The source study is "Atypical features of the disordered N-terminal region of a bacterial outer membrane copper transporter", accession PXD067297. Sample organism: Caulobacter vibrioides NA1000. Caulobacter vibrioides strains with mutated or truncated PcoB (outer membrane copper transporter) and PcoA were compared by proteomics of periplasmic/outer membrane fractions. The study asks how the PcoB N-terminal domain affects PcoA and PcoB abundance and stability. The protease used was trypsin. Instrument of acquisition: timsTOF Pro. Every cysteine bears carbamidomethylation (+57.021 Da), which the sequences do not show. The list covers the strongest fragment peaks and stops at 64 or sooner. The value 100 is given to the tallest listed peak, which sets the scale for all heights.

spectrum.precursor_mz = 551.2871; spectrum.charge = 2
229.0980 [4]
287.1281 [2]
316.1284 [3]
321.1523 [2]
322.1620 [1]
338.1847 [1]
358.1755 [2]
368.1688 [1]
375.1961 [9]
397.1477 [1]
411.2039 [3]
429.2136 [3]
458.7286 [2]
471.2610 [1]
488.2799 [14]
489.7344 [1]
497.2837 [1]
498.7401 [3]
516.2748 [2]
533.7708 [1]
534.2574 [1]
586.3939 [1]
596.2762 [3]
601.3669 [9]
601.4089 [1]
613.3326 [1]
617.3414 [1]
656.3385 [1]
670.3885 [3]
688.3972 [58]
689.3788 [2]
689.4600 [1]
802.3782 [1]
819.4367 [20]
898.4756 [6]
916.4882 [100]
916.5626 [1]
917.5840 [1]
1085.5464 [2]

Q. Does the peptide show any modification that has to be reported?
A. None.

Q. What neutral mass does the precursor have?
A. Taking the proton mass 1.00728 off the m/z and then multiplying by 2 gives 1100.560 Da.

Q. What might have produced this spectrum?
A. ANPMSLLAER - 0.99

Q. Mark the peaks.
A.
* 229.0980 = internal-PM
* 358.1755 = y3-NH3
* 375.1961 = y3
* 397.1477 = b4-NH3
* 429.2136 = internal-PMSL
* 488.2799 = y4
* 601.3669 = y5
* 613.3326 = internal-PMSLLA
* 670.3885 = y6-H2O
* 688.3972 = y6
* 819.4367 = y7
* 898.4756 = y8-H2O
* 916.4882 = y8